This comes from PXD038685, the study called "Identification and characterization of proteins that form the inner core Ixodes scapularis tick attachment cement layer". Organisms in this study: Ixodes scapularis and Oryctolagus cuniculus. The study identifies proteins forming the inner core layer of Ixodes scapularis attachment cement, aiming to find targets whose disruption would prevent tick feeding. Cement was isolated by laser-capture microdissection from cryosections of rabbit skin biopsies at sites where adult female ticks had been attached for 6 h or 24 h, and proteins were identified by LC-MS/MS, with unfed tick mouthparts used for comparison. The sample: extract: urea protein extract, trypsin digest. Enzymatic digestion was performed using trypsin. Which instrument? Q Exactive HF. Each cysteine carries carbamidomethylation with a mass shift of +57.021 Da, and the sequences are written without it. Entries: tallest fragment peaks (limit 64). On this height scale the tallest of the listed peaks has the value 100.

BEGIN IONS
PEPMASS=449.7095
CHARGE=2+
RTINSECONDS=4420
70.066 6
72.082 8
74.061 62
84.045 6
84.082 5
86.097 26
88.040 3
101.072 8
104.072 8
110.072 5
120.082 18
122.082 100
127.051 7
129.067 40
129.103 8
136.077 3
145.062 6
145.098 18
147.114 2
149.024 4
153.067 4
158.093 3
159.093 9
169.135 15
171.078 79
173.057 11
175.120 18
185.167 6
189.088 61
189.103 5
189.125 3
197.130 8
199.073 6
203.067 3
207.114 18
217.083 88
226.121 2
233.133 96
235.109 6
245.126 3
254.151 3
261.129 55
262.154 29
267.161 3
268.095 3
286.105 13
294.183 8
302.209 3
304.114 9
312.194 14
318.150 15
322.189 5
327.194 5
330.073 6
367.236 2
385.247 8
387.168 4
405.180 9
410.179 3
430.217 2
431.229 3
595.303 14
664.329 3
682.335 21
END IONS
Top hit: TDSFWSR
Confidence in the match: 0.95
Calculated mass: 897.3981 Da
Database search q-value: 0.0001
Source protein: Vitellogenin domain-containing protein (IscW_ISCW004526, B7PH02)
Residues: 593-599
Species: Ixodes scapularis
Measured neutral mass: 897.404 Da
Identified fragments: 175.120 (y1) | 262.154 (y2) | 595.303 (y4) | 682.335 (y5) | 217.083 (b2) | 304.114 (b3) | 158.093 (y1-NH3) | 245.126 (y2-NH3) | 664.329 (y5-H2O) | 199.073 (b2-H2O) | 286.105 (b3-H2O) | 74.061 (a1) | 189.088 (a2) | 88.040 (Imm-D) | 120.082 (Imm-F) | 159.093 (Imm-W)